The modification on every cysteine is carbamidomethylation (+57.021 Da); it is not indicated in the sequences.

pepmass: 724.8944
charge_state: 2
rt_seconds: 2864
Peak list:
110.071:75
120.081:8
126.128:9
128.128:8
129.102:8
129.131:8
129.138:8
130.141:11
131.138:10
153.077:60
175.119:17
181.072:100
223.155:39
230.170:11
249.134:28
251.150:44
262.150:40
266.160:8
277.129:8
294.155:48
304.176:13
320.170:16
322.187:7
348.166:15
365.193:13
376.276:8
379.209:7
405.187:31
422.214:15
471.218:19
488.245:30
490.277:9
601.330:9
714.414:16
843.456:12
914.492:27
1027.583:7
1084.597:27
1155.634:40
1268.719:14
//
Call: [Carbamyl]-HLAGLAELLPESR
Confidence in the match: 0.99
Mods: carbamylation on the N-terminus | Formula: C63H105N19O20 | Precursor mass error: -2.8 ppm | Bonds covered: 11 of 12
Labelled peaks: y1 (175.12) | y2 (262.15) | y4 (488.25) | y5 (601.33) | y6 (714.41) | y7 (843.46) | y8 (914.49) | y9 (1027.58) | y10 (1084.60) | y11 (1155.63) | y12 (1268.72) | b1 (181.07) | b2 (294.16) | b3 (365.19) | b4 (422.21) | y4-17 (471.22) | a1 (153.08) | a2 (266.16) | imm. H (110.07)

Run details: The sample was prepared from Homo sapiens. Sample details: strain: U1810; material: lung cancer cell line cells; time: 32 h after transfection; method: TMT-10plex, HiRIEF, Q Exactive. Enzymatic digestion was performed using trypsin. The fragmentation method was HCD.